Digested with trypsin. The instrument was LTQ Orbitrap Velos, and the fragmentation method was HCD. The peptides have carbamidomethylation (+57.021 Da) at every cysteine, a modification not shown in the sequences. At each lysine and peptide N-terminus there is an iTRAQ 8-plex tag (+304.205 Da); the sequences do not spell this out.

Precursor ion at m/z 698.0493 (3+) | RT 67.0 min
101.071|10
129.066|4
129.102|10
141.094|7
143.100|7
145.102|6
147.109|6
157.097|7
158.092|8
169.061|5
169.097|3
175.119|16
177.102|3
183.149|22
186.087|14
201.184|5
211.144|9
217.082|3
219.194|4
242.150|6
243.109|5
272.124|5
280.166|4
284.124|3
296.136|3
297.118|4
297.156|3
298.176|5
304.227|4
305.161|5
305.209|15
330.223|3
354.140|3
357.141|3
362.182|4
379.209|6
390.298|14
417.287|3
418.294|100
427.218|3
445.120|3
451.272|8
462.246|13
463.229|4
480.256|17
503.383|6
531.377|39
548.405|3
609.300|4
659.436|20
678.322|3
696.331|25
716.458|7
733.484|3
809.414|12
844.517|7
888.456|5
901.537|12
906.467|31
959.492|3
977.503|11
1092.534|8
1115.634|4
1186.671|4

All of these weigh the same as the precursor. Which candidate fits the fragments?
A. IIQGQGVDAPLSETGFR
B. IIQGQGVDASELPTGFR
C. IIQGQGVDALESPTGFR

Select A (IIQGQGVDAPLSETGFR). The matched b and y ions number 17 for A, 14 for B and 14 for C.

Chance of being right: 0.99
Annotation: 418.294 b1, 531.377 b2, 906.467 y8, 696.331 y6, 183.149 PL-28 internal, 659.436 b3, 480.256 y4, 175.119 y1, 305.209 intact tag, 390.298 a1, 186.087 QG internal, 462.246 y4-18, 901.537 b6, 809.414 y7, 977.503 y9, 129.102 GV-28 internal, 101.071 Q immonium, 211.144 PL internal, 1092.534 y10, 158.092 y1-17, 716.458 b4, 157.097 GV internal, 844.517 b5, 242.150 IQ internal, 503.383 a2, 379.209 y3, 272.124 GVD internal, 298.176 PLS internal, 888.456 y8-18, 243.109 GQG internal, 1115.634 b8, 1186.671 b9, 362.182 y3-17, 280.166 PLS-18 internal, 609.300 y5, 463.229 y4-17, 678.322 y6-18, 217.082 SE internal, 169.097 AP internal, 959.492 y9-18, 284.124 DAP internal, 427.218 PLSE internal